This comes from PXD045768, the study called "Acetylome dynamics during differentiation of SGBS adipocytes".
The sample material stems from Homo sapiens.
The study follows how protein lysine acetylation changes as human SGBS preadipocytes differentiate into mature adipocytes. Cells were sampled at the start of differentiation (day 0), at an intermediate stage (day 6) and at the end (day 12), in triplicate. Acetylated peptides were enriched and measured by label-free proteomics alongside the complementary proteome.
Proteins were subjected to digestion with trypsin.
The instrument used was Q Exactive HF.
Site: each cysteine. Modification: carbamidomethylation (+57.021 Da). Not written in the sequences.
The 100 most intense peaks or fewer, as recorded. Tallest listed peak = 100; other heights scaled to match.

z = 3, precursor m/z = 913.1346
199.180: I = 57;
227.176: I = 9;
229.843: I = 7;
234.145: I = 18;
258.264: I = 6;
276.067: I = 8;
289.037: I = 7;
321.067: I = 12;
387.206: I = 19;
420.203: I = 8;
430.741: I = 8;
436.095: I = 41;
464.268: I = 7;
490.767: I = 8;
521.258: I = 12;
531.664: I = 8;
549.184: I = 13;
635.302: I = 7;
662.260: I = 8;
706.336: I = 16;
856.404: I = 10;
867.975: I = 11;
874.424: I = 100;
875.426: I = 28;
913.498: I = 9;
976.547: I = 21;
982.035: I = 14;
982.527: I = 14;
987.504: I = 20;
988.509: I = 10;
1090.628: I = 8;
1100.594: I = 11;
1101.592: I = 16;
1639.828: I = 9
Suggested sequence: LICCDILDVLDK[Acetyl]HLIPAANTGESK (firm, 99%)
Modified residues: acetylation on K12
Precursor mass error: -0.2 ppm
Matched intensity: 77%
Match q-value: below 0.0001
Protein: 14-3-3 protein epsilon (YWHAE, P62258)
Species: Homo sapiens
Explained peaks: a2 (199.180); b2 (227.176); y2 (234.145); internal-CD (276.067); internal-CC (321.067); b3 (387.206); y4 (420.203); internal-CCD (436.095); y5 (521.258); internal-ICCD (549.184); y6 (635.302); b5 (662.260); y7 (706.336); y9-H2O (856.404); y16(2+) (867.975); y9 (874.424); y9+i (875.426); y18(2+) (982.035); y10 (987.504); y10+i (988.509); y11 (1100.594)